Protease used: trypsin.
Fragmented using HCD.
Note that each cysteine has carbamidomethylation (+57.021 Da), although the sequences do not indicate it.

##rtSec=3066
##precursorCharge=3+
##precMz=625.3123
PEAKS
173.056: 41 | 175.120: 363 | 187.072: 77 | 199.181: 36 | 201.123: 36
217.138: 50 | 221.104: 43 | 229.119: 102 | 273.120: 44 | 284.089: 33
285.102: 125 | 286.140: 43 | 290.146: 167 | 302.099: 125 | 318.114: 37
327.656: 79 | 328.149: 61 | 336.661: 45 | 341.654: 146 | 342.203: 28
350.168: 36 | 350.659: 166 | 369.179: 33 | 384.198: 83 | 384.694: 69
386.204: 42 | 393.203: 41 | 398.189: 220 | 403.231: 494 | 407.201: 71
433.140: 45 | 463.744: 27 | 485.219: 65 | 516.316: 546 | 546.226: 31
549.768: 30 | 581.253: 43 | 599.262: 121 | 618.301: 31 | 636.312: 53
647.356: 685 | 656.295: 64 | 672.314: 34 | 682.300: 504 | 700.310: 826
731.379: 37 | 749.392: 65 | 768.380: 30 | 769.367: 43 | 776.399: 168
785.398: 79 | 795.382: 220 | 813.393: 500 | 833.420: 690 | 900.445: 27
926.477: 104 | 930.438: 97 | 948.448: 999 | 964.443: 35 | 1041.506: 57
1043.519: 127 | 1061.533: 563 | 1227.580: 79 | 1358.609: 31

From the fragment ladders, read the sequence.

The neutral mass of the precursor (m/z 625.3123, 3+) is 1872.915 Da.

Starting from water plus a proton (19.018), the y series reads from the C-terminus:
y1 175.120: +156.102 = R
y2 290.146: +115.026 = D
y3 403.231: +113.085 = L/I
y4 516.316: +113.085 = L/I
y5 647.356: +131.040 = M
y6 776.399: +129.043 = E
y7 833.420: +57.021 = G
y8 948.448: +115.028 = D
y9 1061.533: +113.085 = L/I
Between the last y ion and the whole peptide (MH+): 812.39 = a gap of unknown composition

Reading the b ions from the N-terminus, with a proton (1.007) as the start:
b2 285.102: +284.095 = a gap that may be H + M(+15.99) (this step gives no order)
b3 398.189: +113.087 = L/I
b4 485.219: +87.030 = S
b5 599.262: +114.043 = N
b6 700.310: +101.048 = T
b7 813.393: +113.083 = L/I
b8 926.477: +113.084 = L/I
b9 1041.506: +115.029 = D
b? 1227.580: +186.074 = a gap that may be W, or A + D, or E + G (this step gives no order)
b? 1358.609: +131.029 = M

Partial sequence: <284.095>LSNTLLDGEMLLDR. L stands for leucine or isoleucine, which have the same mass.

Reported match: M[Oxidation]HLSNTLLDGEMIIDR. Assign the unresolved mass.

- M[Oxidation]H: calculated 284.094, observed 284.095
Whole peptide: calculated 1872.907 Da, measured 1872.915.

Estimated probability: 0.99
Peak labels: 175.120 -> y1+, 290.146 -> y2+, 403.231 -> y3+, 516.316 -> y4+, 647.356 -> y5+, 776.399 -> y6+, 833.420 -> y7+, 948.448 -> y8+, 1061.533 -> y9+, 285.102 -> b2+, 398.189 -> b3+, 485.219 -> b4+, 599.262 -> b5+, 700.310 -> b6+, 350.659 -> b6++, 813.393 -> b7+, 407.201 -> b7++, 926.477 -> b8+, 463.744 -> b8++, 1041.506 -> b9+, 549.768 -> b10++, 1227.580 -> b11+, 1358.609 -> b12+, 273.120 -> y2-NH3+, 386.204 -> y3-NH3+, 930.438 -> y8-H2O+, 1043.519 -> y9-H2O+, 221.104 -> b2-CH4SO+, 581.253 -> b5-H2O+, 636.312 -> b6-CH4SO+, 682.300 -> b6-H2O+, 341.654 -> b6-H2O++, 749.392 -> b7-CH4SO+, 795.382 -> b7-H2O+, 672.314 -> a6+, 785.398 -> a7+, 173.056 -> internal DG, 187.072 -> internal GE, 201.123 -> internal LS, 229.119 -> internal LD, 284.089 -> internal DGE-H2O, 286.140 -> internal LDG, 302.099 -> internal DGE, 318.114 -> internal GEM, 342.203 -> internal LLD, 433.140 -> internal DGEM